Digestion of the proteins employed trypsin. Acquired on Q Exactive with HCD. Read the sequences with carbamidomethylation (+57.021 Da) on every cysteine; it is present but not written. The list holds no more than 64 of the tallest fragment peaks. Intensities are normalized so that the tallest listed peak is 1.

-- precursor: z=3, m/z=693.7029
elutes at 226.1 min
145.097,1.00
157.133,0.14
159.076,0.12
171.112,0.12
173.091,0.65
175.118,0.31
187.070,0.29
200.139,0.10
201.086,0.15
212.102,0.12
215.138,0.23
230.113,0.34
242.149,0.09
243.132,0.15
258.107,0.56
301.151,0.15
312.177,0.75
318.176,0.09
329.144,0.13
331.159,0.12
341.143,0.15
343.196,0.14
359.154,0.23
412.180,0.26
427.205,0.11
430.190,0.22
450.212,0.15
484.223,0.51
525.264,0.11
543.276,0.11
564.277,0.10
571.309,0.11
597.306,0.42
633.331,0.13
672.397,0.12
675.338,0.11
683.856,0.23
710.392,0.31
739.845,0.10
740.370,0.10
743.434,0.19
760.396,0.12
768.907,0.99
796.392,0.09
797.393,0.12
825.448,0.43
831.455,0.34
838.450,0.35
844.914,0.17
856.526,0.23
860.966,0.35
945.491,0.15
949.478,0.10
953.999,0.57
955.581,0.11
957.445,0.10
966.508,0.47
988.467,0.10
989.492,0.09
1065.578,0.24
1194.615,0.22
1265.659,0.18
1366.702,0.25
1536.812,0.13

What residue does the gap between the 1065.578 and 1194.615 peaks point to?
The two peaks differ by 129.037; this matches glutamate (E), residue mass 129.043.

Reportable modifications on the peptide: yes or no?
No, nothing to report.

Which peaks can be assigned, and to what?
y1+ +R = 175.118; y2+ +H = 312.177; y3+ +D = 427.205; y4+ +G = 484.223; y5+ +L = 597.306; y6+ +L = 710.392; y7+ +Q = 838.450; y8+ +Q = 966.508; y9+ +V = 1065.578; y10+ +E = 1194.615; y11+ +A = 1265.659; y11++ = 633.331; y12+ +T = 1366.702; y12++ = 683.856; y14+ +GL = 1536.812; y14++ = 768.907; y15++ +I = 825.448; y16++ +A = 860.966; y18++ +GE = 953.999; b2+ +TA = 173.091; b3+ +G = 230.113; b4+ +E = 359.154; b5+ +A = 430.190; b6+ +I = 543.276; y8-NH3+ = 949.478; y12-NH3++ = 675.338; y14-NH3++ = 760.396; y18-NH3++ = 945.491; b3-H2O+ = 212.102; b4-H2O+ = 341.143; b5-H2O+ = 412.180; b6-H2O+ = 525.264; a2+ = 145.097; a4+ = 331.159; int. GE-CO = 159.076; int. IG = 171.112; int. GE = 187.070; int. EA = 201.086; int. LT = 215.138; int. QL = 242.149; int. AGE = 258.107; int. AGEA = 329.144; int. GLTA = 343.196

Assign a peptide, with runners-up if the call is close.
TAGEAIGLTAEVQQLLGDHR
Probability correct: 0.90

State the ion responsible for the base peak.
m/z 145.097: a2+, the first 2 residues (TA), charge 1+, minus CO.

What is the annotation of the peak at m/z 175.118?
The signal at m/z 175.118 is annotated y1+: the last residue (R), charge 1+.